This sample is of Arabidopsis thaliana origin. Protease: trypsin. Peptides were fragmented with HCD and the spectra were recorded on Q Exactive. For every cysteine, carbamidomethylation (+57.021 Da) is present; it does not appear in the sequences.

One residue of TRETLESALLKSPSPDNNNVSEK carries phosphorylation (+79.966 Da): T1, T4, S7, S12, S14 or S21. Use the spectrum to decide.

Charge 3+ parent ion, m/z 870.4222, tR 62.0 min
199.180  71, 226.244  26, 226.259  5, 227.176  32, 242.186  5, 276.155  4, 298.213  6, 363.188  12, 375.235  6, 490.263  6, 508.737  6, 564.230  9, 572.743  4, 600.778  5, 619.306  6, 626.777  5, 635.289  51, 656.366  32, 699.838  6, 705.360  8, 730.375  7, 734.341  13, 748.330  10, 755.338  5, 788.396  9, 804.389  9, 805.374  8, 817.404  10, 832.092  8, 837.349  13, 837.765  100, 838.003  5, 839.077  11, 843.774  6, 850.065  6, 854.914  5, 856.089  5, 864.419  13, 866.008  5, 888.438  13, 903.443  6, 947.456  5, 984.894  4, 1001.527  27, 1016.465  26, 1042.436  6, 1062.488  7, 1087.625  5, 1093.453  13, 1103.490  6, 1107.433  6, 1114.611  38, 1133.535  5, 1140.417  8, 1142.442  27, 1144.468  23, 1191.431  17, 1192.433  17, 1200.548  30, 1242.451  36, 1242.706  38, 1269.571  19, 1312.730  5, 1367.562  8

For b12²⁺ at 705.360, y10 at 1103.490 and y11 at 1200.548, S12 gives a match and placement on S14 gives none. The assignment to S12 agrees with b9 at 1001.527, b10 at 1114.611 and b11 at 1242.706, while the assignment to S7 does not. Supporting ion data: b9 at 1001.527, b10 at 1114.611 and b11 at 1242.706. Fit: S12, not T4. The site is S12, and the peptide is written TRETLESALLKS(ph)PSPDNNNVSEK.

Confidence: confident
Assignments: 837.765 precursor-H3PO4³⁺, 199.180 internal LL-CO, 635.289 y12-H3PO4²⁺, 1242.706 b11, 1114.611 b10, 227.176 internal LL, 656.366 b12-H3PO4²⁺, 1200.548 y11, 1001.527 b9, 1016.465 y9, 1269.571 y12-H3PO4, 888.438 b8, 864.419 precursor-H2O³⁺, 363.188 y3, 817.404 b7, 748.330 y13²⁺, 804.389 y7, 788.396 b14-H2O²⁺, 1367.562 y12, 705.360 b12²⁺, 730.375 b6, 298.213 internal ALL, 1103.490 y10, 903.443 b16²⁺, 508.737 y9²⁺, 600.778 y11²⁺, 242.186 internal LK, 276.155 y2